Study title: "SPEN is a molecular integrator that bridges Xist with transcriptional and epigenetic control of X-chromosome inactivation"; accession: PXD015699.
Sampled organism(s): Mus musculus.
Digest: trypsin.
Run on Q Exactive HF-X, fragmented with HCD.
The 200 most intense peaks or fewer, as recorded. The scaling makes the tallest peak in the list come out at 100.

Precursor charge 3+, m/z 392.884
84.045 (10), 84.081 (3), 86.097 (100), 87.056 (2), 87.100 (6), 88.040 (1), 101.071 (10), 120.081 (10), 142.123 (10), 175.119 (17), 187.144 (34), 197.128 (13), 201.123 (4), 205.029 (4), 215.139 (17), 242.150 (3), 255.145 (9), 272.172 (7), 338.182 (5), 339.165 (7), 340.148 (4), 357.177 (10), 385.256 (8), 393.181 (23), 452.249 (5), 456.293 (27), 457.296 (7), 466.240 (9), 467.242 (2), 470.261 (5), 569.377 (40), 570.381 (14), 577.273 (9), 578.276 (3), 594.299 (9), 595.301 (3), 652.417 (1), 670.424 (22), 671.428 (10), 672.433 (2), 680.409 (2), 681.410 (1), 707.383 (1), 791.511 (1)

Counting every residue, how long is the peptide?
A total of 9 residues.

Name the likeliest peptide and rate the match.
{"QIDLIQQYR": "confident"}

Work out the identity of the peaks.
84.045 = immonium Q-NH3, 86.097 = immonium L/I, 87.100 = immonium L/I M+1, 88.040 = immonium D, 101.071 = a1, 175.119 = y1, 242.150 = b2, 338.182 = y2, 339.165 = b3-H2O, 340.148 = b3-NH3, 357.177 = b3, 452.249 = b4-H2O, 466.240 = y3, 467.242 = y3 M+1, 470.261 = b4, 577.273 = y4-NH3, 578.276 = y4-NH3 M+1, 594.299 = y4, 595.301 = y4 M+1, 707.383 = y5
Probably mixed in: ITLALPR, 2+, precursor 392.26. Ions: 215.139 = b2, 272.172 = y2, 385.256 = y3, 456.293 = y4, 569.377 = y5, 670.424 = y6